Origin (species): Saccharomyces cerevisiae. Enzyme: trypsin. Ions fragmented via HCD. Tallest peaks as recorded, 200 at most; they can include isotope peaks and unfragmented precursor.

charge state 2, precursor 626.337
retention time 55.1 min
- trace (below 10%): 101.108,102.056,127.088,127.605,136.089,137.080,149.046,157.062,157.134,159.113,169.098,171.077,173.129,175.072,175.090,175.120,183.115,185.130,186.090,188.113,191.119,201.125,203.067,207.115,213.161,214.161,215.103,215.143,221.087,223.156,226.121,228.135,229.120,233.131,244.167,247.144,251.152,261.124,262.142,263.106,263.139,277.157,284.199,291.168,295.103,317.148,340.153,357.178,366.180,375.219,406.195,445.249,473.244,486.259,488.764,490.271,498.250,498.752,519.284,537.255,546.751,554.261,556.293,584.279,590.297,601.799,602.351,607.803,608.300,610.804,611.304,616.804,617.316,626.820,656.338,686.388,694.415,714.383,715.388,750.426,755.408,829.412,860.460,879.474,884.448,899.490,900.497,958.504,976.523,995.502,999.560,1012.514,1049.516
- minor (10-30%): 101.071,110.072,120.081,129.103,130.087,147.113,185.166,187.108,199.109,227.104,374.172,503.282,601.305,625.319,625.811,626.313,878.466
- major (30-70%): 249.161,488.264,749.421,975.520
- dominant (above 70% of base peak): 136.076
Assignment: LYPEFVQLDK
Confidence: 99%
Runners-up: -
Elemental formula: C60H90N12O17
Calculated mass: 1250.6547 Da
Share of listed intensity explained: 64%
Source protein: Methionine--tRNA ligase, mitochondrial (MSM1, P22438)
Order taken from the database: L1-Y2
Assigned peaks: y(1) at 147.11; y(2) at 262.14; y(3) at 375.22; y(4) at 503.28; y(5) at 602.35; y(6) at 749.42; y(7) at 878.47; y(8) at 975.52; y(8) 2+ at 488.26; b(2) at 277.16; y(1)-H2O at 129.10; y(1)-NH3 at 130.09; y(4)-NH3 at 486.26; y(7)-H2O at 860.46; y(8)-NH3 at 958.50; a(2) at 249.16; int. PE-CO at 199.11; int. LD-CO at 201.13; int. PE at 227.10; int. VQ at 228.14; int. LD at 229.12; int. YP-CO at 233.13; int. FV at 247.14; int. YP at 261.12; int. QLD at 357.18; int. PEF at 374.17; int. PEFV at 473.24; int. PEFVQ at 601.31; int. PEFVQL at 714.38; imm. Q at 101.07; imm. K at 101.11; imm. E at 102.06; imm. F at 120.08; imm. Y at 136.08; imm. Y iso1 at 137.08; y(8) 2+ iso1 at 488.76; int. PEFVQL iso1 at 715.39; y(6) iso1 at 750.43; y(7) iso1 at 879.47; y(8) iso1 at 976.52